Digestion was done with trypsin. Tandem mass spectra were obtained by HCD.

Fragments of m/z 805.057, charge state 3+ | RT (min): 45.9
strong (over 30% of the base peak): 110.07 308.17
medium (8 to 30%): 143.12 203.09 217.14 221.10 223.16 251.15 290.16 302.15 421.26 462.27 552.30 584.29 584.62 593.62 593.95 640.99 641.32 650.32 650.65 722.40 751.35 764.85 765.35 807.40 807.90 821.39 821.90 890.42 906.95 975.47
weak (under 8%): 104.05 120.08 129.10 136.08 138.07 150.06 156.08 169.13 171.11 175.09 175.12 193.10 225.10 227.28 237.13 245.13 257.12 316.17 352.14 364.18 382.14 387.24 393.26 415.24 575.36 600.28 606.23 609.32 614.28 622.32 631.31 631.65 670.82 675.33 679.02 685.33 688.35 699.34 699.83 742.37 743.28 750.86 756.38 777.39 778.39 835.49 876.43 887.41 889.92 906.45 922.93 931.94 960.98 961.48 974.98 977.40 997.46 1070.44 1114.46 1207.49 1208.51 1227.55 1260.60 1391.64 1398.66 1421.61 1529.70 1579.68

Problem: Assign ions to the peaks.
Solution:
104.05	immonium M
110.07	immonium H
143.12	a(2)
150.06	y(1)
171.11	b(2)
203.09	y(2)-H2O
221.10	y(2)
290.16	b(3)-H2O
302.15	internal-IMG
308.17	b(3)
316.17	internal-IMA
352.14	y(3)
382.14	internal-HED
393.26	a(4)
415.24	internal-IMGL
421.26	b(4)
552.30	b(5)
609.32	b(6)
722.40	b(7)
835.49	b(8)
906.45	b(18)²⁺
906.95	b(18)²⁺ iso1
974.98	b(19)²⁺
975.47	b(19)²⁺ iso1
1070.44	y(9)
1207.49	y(10)
1208.51	y(10) iso1

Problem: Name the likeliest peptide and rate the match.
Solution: AVHIMGLLSAGGVHSHEDHIMAM, probability 99%

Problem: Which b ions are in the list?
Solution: b2, b3, b4, b5, b6, b7, b8, b18 and b19.

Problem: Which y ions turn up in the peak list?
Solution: y1, y2, y3, y9 and y10.

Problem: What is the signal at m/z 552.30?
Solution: For m/z 552.30, the assignment is b(5): the first 5 residues (AVHIM), charge 1+.